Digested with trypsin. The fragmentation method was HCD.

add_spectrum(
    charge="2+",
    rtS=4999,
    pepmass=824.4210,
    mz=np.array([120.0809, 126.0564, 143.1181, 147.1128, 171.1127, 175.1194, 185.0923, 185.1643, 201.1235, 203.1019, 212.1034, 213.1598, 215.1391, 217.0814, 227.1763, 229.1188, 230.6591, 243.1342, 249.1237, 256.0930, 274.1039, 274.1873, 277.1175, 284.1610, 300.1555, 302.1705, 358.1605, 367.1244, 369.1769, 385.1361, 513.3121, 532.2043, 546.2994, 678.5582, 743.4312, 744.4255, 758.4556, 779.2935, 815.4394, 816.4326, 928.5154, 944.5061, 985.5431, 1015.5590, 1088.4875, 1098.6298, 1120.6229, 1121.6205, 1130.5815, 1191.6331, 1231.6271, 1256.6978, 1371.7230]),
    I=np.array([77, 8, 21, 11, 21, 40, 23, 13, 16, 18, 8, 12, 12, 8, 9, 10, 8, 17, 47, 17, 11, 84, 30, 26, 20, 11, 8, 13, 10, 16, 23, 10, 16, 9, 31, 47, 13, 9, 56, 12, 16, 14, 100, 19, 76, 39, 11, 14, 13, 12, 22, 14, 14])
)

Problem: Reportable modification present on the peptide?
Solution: No.

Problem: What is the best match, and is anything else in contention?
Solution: FEDGTLGLAQNLDVR 99%

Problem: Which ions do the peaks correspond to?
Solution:
* 120.0809 = imm(F)
* 143.1181 = internal LG-CO
* 171.1127 = internal LG
* 175.1194 = y1
* 201.1235 = internal LD-CO
* 215.1391 = internal TL
* 229.1188 = internal LD
* 249.1237 = a2
* 256.0930 = internal DGT-H2O
* 274.1039 = internal DGT
* 274.1873 = y2
* 277.1175 = b2
* 532.2043 = b5-H2O
* 815.4394 = y7
* 928.5154 = y8
* 985.5431 = y9
* 1098.6298 = y10
* 1256.6978 = y12
* 1371.7230 = y13

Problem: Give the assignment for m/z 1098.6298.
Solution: m/z 1098.6298 is assigned as y10, that is, the last 10 residues (LGLAQNLDVR), charge 1+.

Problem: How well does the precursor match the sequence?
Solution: The calculated m/z comes out at 824.4205, for an error of +0.6 ppm.

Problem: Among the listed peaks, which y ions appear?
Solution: y1, y2, y7, y8, y9, y10, y12 and y13.